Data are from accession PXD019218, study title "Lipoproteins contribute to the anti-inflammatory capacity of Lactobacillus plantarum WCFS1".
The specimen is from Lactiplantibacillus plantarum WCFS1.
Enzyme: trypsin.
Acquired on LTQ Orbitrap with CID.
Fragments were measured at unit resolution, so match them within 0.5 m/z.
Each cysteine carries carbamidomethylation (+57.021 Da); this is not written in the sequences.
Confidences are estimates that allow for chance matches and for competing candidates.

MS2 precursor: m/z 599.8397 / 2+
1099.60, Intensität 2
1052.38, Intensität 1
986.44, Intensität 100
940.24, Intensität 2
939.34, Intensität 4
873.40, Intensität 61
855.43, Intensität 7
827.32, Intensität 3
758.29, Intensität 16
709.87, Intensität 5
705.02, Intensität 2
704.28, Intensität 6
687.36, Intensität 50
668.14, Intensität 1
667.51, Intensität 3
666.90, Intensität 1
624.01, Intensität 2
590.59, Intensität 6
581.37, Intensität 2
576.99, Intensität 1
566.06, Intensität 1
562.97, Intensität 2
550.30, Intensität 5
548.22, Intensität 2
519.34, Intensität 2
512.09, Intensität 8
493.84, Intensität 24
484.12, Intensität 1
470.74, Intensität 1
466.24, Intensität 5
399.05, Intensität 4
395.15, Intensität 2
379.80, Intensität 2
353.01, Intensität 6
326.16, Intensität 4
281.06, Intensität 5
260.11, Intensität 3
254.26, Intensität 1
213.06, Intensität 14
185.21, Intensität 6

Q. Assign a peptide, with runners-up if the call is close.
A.
  VLIS(fo)APAGSDLK: 0.90

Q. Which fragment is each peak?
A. y(10) = 986.44; y(9) = 873.40; y(7) = 687.36; y(10)^2 = 493.84; y(8) = 758.29; b(2) = 213.06; b(5) = 512.09; y(9)-H2O = 855.43; a(2) = 185.21; y(11)^2 = 550.30; b(10) = 939.34; b(3) = 326.16; y(2) = 260.11; b(10) 13C = 940.24; y(5) = 519.34; y(11) = 1099.60; a(6) = 581.37

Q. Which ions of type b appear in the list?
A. b2, b3, b5 and b10.

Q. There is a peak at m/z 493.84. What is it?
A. Peak at m/z 493.84, assigned y(10)^2: the last 10 residues (ISAPAGSDLK), charge 2+.